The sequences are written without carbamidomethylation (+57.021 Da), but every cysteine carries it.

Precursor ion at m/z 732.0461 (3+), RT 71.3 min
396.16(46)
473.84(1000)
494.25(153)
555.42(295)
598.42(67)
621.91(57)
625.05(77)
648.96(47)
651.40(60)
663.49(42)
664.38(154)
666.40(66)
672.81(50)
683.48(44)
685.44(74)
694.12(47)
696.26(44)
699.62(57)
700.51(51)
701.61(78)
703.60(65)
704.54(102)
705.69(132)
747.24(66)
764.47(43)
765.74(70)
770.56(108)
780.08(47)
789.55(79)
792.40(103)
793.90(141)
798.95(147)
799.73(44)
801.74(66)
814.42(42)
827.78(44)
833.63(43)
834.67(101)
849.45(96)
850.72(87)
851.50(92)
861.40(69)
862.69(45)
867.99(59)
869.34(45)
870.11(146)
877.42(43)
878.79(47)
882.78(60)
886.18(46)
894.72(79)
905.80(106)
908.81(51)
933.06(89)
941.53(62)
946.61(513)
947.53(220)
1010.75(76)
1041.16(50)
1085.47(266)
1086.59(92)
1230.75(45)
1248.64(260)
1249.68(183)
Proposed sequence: LSLAAAAGDPFAYPGAGGLYK[+27.9949]R
Posterior probability: 90%
PTMs: formylation on K21 | Calculated mass: 2193.1219 Da | Matched intensity: 59% | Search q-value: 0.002 | Order not shown by the fragments: S2-A4, D9-A12, A16-G17, G18-L19, Y20-R22
Fragment annotation:
y3	494.25
y5	664.38
y7	792.40
y8	849.45
y9	946.61
y9 2+	473.84
y10 2+	555.42
y14 2+	770.56
y15 2+	798.95
y16 2+	834.67
y17 2+	870.11
y18 2+	905.80
y21 2+	1041.16
b7	598.42
b12	1085.47
b13	1248.64
y9 isotope	947.53
b12 isotope	1086.59
b13 isotope	1249.68

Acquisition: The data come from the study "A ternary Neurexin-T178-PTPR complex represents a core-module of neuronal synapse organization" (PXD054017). The study covers Mus musculus and Rattus norvegicus. Sample details: material: brain membrane fraction; treatment: affinity purification with anti-NRX1A; method: Orbitrap Elite, CID top10. The protease used was trypsin. Fragmentation | CID. MS2 resolution: low (0.5 m/z tolerance).